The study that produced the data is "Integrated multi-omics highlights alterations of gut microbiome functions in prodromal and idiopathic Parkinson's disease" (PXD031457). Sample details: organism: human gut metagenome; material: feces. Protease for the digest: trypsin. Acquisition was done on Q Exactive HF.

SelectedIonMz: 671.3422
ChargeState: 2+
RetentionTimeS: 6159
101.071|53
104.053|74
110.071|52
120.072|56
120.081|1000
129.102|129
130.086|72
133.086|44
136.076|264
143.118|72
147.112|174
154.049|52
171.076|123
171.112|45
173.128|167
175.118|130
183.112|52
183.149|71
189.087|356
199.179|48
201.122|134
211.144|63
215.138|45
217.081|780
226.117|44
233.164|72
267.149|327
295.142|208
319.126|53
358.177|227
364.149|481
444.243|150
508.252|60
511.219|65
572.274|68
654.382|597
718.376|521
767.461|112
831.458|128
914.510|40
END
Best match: SEFFIPLM(ox)VDK
Confidence: 0.99
Not ruled out: nothing close
Modified residues: oxidation on M8; Calculated mass: 1340.6686 Da; Precursor mass error: +0.9 ppm; Share of listed intensity explained: 79%; Backbone bonds with an ion: 6 of 10; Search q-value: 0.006; Measured neutral mass: 1340.670 Da
Annotation: 147.112 is y1; 508.252 is y4; 718.376 is y6; 831.458 is y7; 217.081 is b2; 364.149 is b3; 511.219 is b4; 129.102 is y1-H2O; 130.086 is y1-NH3; 444.243 is y4-CH4SO; 654.382 is y6-CH4SO; 767.461 is y7-CH4SO; 189.087 is a2; 183.149 is internal-IP-CO; 211.144 is internal-IP; 267.149 is internal-FF-CO; 295.142 is internal-FF; 358.177 is internal-PLM(ox); 572.274 is internal-PLM(ox)VD; 104.053 is immonium M; 120.081 is immonium F